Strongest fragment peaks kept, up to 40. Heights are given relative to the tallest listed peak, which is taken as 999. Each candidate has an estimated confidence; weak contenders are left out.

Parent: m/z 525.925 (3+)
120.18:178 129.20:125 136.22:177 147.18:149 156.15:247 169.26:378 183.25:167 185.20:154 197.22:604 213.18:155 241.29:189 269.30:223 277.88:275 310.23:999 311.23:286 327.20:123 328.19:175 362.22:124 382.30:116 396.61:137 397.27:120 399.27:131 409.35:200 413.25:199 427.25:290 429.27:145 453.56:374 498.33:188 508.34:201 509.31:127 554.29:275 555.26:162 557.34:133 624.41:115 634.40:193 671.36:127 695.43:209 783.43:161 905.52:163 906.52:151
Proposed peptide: QGITC(+57.02)YSLVPFPGH (99%)
Mods: carbamidomethylation on C5; Theoretical neutral mass: 1574.7551 Da; Bonds covered: 6 of 13; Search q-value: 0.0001; Precursor neutral mass: 1574.753 Da; Order taken from the database: Q1-Y6, S7-L8, P10-F11
Assignments:
| m/z | ion |
|---|---|
| 156.15 | y1 |
| 213.18 | y2 |
| 310.23 | y3 |
| 554.29 | y5 |
| 277.88 | y5^2 |
| 327.20 | y6^2 |
| 427.25 | y8^2 |
| 169.26 | b2-NH3 |
| 382.30 | b4-H2O |
| 905.52 | b8-H2O |
| 453.56 | b8-H2O^2 |
| 120.18 | imm F |
| 136.22 | imm Y |

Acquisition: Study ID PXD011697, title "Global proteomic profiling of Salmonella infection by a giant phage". The sample: organism: Salmonella enterica serovar Typhimurium; material: cells; medium: M9CA medium with glucose. Proteins were cut into peptides with trypsin. Instrument: Orbitrap Fusion Lumos. The fragment scans are low resolution (about ±0.5 m/z).